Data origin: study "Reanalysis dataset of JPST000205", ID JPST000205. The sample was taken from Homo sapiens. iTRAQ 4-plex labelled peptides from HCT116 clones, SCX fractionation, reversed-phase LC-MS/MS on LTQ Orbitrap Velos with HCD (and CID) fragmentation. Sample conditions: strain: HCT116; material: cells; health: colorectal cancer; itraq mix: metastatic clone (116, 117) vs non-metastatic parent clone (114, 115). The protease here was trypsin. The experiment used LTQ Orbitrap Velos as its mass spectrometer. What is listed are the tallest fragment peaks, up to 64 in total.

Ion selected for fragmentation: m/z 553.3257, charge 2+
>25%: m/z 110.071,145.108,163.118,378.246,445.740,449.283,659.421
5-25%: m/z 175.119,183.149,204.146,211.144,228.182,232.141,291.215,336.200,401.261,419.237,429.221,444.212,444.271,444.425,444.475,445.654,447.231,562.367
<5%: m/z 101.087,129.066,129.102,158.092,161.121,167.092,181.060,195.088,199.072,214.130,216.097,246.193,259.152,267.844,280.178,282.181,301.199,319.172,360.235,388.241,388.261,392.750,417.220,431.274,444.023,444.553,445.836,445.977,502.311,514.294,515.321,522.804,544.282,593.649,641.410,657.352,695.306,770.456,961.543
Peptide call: [+144.1021]-SSQPLASK[+144.1021]
Confidence: high
Other contenders: none close
PTMs: an iTRAQ 4-plex tag on the N-terminus and an iTRAQ 4-plex tag on K8 | Formula: C42[13C]6H84N12[15N]2O15 | Monoisotopic mass: 1104.6383 Da | Mass error: -1.3 ppm | Bond coverage: 7 of 7 | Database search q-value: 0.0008 | Protein: High mobility group protein HMG-I/HMG-Y (HMGA1, P17096) | Position in protein: 8-15 | Species: Homo sapiens
Fragment annotation: 145.108 -> whole tag; 204.146 -> a1; 232.141 -> b1; 282.181 -> internal PLA; 291.215 -> y1; 319.172 -> b2; 360.235 -> y2-H2O; 378.246 -> y2; 419.237 -> a3; 429.221 -> b3-H2O; 431.274 -> y3-H2O; 447.231 -> b3; 449.283 -> y3; 544.282 -> b4; 562.367 -> y4; 641.410 -> y5-H2O; 659.421 -> y5; 770.456 -> y6-NH3